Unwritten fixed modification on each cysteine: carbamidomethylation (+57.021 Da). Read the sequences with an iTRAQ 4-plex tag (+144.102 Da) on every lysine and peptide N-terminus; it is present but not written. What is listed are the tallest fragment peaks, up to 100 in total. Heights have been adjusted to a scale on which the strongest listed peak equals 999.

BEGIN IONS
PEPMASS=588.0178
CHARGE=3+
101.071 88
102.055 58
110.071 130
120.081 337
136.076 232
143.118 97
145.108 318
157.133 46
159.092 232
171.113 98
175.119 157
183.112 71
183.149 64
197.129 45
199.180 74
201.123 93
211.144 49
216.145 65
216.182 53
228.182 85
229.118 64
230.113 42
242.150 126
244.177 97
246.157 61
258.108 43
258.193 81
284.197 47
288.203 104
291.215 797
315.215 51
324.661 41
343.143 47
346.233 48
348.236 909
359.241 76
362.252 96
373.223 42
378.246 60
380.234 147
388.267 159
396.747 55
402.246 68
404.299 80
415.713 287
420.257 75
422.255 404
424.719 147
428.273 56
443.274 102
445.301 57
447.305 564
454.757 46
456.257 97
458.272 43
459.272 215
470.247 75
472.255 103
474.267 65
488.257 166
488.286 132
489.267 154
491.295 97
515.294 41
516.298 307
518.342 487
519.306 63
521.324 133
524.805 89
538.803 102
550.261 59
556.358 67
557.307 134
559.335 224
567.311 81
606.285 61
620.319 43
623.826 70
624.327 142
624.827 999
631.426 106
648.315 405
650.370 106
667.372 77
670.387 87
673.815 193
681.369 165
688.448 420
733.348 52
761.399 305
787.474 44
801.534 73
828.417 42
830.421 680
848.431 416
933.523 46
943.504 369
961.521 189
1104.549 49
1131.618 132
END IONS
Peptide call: TIECISLIGLAVGK
Probability: 99%
Theoretical neutral mass: 1761.0314 Da | Precursor error: +0.1 ppm | Explained intensity: 43% | Backbone bonds with an ion: 13 of 13 | From protein: Importin-5 (Ipo5, Q8BKC5) | Position in protein: 557-570 | Protein's organism: Mus musculus | Neutral mass: 1761.032 Da | Order taken from the database: none
Assigned peaks: imm E 102.055 | tag ion 145.108 | int GLA 242.150 | b1+ 246.157 | int LIG 284.197 | y1+ 291.215 | y2+ 348.236 | b2+ 359.241 | y3+ 447.305 | b3+ 488.286 | y4+ 518.342 | a4+ 620.319 | y5+ 631.426 | b4+ 648.315 | y6+ 688.448 | b5+ 761.399 | y7+ 801.534 | b6-H2O+ 830.421 | b6+ 848.431 | a7+ 933.523 | b7-H2O+ 943.504 | b7+ 961.521 | b9+ 1131.618

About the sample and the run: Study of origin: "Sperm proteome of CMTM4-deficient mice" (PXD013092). The material is from Mus musculus. Sample conditions: material: sperm; itraq mix: Cmtm4 knockout and wild type. Enzymatic digestion was performed using trypsin. Acquired on Q Exactive.